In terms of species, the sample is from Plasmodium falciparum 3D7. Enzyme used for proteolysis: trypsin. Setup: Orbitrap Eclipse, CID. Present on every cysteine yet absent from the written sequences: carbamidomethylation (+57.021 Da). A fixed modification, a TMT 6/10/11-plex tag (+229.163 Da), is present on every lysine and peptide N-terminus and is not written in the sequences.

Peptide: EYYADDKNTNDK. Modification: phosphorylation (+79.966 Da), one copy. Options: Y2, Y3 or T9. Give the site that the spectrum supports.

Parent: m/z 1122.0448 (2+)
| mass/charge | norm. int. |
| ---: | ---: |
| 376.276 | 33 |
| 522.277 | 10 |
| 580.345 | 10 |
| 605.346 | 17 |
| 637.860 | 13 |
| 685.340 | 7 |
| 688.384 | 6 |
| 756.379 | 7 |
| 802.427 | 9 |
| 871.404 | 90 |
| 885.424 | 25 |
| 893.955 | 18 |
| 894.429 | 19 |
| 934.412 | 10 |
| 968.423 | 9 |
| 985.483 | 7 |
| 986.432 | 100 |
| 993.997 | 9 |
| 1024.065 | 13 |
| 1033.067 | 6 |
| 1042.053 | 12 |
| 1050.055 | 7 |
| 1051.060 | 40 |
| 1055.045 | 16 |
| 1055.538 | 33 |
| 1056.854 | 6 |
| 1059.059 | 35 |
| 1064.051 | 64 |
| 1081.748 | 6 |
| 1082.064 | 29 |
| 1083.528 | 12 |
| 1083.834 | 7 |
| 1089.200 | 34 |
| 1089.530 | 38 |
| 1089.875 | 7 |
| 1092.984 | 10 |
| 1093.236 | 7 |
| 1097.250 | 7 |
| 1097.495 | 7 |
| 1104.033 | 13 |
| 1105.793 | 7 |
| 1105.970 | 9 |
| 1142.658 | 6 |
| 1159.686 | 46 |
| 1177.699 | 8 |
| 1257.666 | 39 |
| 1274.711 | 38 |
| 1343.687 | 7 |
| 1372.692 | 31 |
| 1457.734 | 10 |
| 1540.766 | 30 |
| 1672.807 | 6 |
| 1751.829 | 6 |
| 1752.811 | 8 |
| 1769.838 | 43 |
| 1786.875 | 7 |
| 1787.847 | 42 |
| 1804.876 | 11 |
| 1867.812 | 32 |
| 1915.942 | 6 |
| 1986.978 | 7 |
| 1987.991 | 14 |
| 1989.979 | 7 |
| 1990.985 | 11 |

A fit to b5 at 871.404, b6 at 986.432 and y6 at 1257.666 is obtained with T9 and not with Y3. On the basis of b5 at 871.404, b6 at 986.432 and y6 at 1257.666, the site that fits is T9, not Y2. Localized to T9: EYYADDKNT[+79.9663]NDK.

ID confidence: 99%
What each peak is:
376.28,y1
522.28,b2
580.35,y6-H3PO4²⁺
605.35,y3
637.86,y7-H3PO4²⁺
685.34,b3
688.38,y4-H3PO4
756.38,b4
802.43,y5-H3PO4
871.40,b5
885.42,b11-H3PO4²⁺
893.96,y11-H3PO4²⁺
934.41,b11²⁺
968.42,b6-H2O
986.43,b6
1159.69,y6-H3PO4
1257.67,y6
1274.71,y7-H3PO4
1343.69,b7
1372.69,y7
1457.73,b8
1540.77,b9-H3PO4
1769.84,b11-H3PO4
1867.81,b11